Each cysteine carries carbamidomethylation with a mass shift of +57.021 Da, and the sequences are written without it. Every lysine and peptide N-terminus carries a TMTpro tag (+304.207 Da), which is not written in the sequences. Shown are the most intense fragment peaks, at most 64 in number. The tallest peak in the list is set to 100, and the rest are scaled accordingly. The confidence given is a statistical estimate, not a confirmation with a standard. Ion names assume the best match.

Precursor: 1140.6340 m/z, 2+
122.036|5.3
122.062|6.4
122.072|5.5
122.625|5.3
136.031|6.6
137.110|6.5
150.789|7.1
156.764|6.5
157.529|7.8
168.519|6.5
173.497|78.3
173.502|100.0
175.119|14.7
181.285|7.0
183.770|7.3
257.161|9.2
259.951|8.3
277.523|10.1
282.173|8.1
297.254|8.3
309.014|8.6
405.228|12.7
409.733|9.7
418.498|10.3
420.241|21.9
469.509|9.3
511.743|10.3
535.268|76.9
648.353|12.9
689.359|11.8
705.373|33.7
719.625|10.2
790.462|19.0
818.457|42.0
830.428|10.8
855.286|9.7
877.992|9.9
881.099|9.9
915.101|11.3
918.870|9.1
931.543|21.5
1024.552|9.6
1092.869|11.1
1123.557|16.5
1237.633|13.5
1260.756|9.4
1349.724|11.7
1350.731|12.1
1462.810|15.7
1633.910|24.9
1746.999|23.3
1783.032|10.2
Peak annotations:
y1 175.119
y2-NH3 257.161
y3 405.228
b1 420.241
b2 535.268
b3 648.353
b4 705.373
a5 790.462
b5 818.457
b6 931.543
y9 1123.557
y11 1349.724
y11 isotope 1350.731
y12 1462.810
b13 1746.999
ID: DDIGIILINQYIAEMVR, probability 99%
Chemical formula: C96[13C]7H171N23[15N]2O30S; Monoisotopic mass: 2279.2520 Da; Precursor mass error: +0.6 ppm; Share of listed intensity explained: 41%; Backbone bonds with an ion: 10 of 16; Neutral mass: 2279.253 Da

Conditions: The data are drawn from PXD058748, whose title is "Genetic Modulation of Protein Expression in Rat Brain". Sample: Rattus norvegicus. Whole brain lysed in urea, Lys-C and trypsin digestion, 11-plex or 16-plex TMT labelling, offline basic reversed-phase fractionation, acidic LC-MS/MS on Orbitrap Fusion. The sample: material: whole brain. Digestion enzyme: trypsin. The measurements used Orbitrap Fusion as the mass spectrometer and HCD for fragmentation.